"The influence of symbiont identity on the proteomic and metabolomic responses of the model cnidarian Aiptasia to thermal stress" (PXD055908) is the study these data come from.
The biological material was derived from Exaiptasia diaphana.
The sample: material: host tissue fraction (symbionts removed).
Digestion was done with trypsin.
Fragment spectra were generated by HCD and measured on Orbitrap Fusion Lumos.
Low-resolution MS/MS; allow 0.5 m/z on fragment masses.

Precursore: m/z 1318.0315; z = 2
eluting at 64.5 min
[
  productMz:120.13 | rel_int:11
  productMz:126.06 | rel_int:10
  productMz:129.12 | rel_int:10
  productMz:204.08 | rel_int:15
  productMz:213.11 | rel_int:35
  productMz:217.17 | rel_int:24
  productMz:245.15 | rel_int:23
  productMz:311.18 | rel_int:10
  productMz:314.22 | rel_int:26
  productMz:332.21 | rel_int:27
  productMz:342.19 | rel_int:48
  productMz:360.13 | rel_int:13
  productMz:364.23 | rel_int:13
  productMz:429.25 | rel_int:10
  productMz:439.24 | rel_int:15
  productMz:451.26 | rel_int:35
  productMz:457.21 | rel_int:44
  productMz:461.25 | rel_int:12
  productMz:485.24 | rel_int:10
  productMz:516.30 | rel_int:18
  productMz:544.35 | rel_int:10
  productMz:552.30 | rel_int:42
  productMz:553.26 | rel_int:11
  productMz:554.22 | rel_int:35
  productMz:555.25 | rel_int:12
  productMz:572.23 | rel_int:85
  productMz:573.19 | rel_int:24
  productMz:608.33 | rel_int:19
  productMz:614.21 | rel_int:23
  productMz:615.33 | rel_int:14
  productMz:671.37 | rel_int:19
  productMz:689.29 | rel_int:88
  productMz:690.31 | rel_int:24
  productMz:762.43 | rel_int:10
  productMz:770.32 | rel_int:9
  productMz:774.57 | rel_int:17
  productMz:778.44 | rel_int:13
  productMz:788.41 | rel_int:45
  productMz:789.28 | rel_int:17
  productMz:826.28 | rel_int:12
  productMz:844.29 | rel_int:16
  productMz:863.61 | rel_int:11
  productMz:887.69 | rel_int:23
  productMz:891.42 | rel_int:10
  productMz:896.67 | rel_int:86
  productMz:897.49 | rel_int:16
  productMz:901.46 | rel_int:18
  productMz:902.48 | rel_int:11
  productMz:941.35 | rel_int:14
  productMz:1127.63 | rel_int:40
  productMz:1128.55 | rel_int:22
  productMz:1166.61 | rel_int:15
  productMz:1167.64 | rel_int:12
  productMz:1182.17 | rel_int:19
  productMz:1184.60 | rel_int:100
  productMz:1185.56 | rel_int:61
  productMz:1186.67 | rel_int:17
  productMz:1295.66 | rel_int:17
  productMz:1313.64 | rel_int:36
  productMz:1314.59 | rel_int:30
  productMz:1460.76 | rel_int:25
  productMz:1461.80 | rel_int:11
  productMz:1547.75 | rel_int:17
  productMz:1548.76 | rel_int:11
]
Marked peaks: {"y11": 1184.60, "y6": 689.29, "y16++": 896.67, "y11 iso1": 1185.56, "a3": 342.19, "y7": 788.41, "a4": 457.21, "y5": 552.30, "y10": 1127.63, "y12": 1313.64, "y4": 451.26, "y12 iso1": 1314.59, "y13": 1460.76, "y6 iso1": 690.31, "a2": 245.15, "b5": 614.21, "y10 iso1": 1128.55, "y21++": 1182.17, "y6-H2O": 671.37, "y8": 901.46, "y14++": 774.57, "y14": 1547.75, "y7 iso1": 789.28, "y12-H2O": 1295.66, "b7": 844.29, "y11-H2O": 1166.61, "b8": 941.35, "y3": 364.23, "b7-H2O": 826.28, "y11-H2O iso1": 1167.64, "y5 iso1": 553.26, "y14 iso1": 1548.76, "y13 iso1": 1461.80, "immonium F": 120.13, "y8 iso1": 902.48, "b4": 485.24, "y1-H2O": 129.12, "y7-H2O": 770.32}
Match: C[Pyro-carbamidomethyl]EPDEDDPFSFEGPEIVHTSGC[Carbamidomethyl]K
Probability: 0.70